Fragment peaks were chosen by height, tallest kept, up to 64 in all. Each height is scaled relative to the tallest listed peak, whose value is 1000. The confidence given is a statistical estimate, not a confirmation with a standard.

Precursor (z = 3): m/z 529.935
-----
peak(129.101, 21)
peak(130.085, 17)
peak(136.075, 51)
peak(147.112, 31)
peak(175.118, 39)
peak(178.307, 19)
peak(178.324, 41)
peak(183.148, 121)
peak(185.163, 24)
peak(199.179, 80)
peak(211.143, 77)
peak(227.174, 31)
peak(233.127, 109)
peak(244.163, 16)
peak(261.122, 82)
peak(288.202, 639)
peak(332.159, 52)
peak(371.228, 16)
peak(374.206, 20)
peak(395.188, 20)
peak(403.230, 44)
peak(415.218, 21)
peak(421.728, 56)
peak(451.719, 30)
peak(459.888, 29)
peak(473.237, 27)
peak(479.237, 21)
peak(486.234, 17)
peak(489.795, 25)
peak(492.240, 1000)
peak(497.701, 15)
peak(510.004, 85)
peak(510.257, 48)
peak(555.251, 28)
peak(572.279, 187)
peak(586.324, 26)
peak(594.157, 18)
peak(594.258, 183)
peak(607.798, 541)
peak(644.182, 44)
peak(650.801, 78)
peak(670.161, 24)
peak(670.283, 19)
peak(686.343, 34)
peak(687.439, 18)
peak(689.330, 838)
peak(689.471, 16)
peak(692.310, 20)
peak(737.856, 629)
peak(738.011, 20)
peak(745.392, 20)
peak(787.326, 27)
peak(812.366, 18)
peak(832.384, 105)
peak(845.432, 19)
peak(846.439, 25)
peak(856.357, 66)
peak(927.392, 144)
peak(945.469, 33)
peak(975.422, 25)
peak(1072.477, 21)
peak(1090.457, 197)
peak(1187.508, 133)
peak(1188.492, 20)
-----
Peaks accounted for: Y immonium 136.075, y1 175.118, a2 183.148, b2 211.143, internal PY-CO 233.127, internal PY 261.122, y2 288.202, internal PYA 332.159, b3 374.206, y3 403.230, y7^2 421.728, y11^3 459.888, y8^2 479.237, y12^3 492.240, y9^2 572.279, y10^2 607.798, b11^2 650.801, y6 686.343, y11^2 689.330, y12^2 737.856
Rank 1: LPYAWDRPADDIR (prob. 99%)
Modifications: none | Molecular formula: C72H106N20O21 | Calculated monoisotopic mass: 1586.7841 Da | Backbone bonds with an ion: 10 of 12

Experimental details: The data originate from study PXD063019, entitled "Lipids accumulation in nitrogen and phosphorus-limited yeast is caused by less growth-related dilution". The study covers Yarrowia lipolytica and Rhodotorula toruloides. Sample details: strain: IFO0880; material: cells; method: label-free data-dependent acquisition, Orbitrap Fusion Lumos. Digestion enzyme: trypsin. MS2 fragmentation method: HCD.